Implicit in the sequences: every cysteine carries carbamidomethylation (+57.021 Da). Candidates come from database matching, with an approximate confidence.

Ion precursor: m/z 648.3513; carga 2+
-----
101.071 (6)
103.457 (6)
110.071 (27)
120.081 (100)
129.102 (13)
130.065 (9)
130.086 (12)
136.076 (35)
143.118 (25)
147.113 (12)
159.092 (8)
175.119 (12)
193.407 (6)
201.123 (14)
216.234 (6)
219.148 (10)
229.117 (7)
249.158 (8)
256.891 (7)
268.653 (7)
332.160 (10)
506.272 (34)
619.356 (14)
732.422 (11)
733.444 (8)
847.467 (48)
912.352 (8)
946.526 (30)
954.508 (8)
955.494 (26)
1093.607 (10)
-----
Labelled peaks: 120.081 -> Imm-F, 175.119 -> y1, 201.123 -> internal DL-CO, 229.117 -> internal DL, 332.160 -> b3-H2O, 506.272 -> y4, 619.356 -> y5, 847.467 -> y7, 1093.607 -> y9
Assignment: TTFVDLLPFSR, 0.99
Theoretical neutral mass: 1294.6921 Da
Mass error: -3.2 ppm
Share of listed intensity explained: 47%
Cleavages seen: 5 of 10
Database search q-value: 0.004
Source protein: Cytochrome P450 (MEDL_28191, A0A8S3S5J1)
Protein's organism: Mytilus edulis
Order not fixed by the main ion series: F3-V4, D5-L6, P8-S10

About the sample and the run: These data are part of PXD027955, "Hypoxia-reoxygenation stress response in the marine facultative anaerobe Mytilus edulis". Species: Mytilus edulis. Recorded for this sample: material: digestive gland mitochondria; extract: phosphoprotein enrichment; treatment: hypoxia-reoxygenation (10 min anoxia, 15 min reoxygenation). Protease: trypsin. Source instrument: Q Exactive.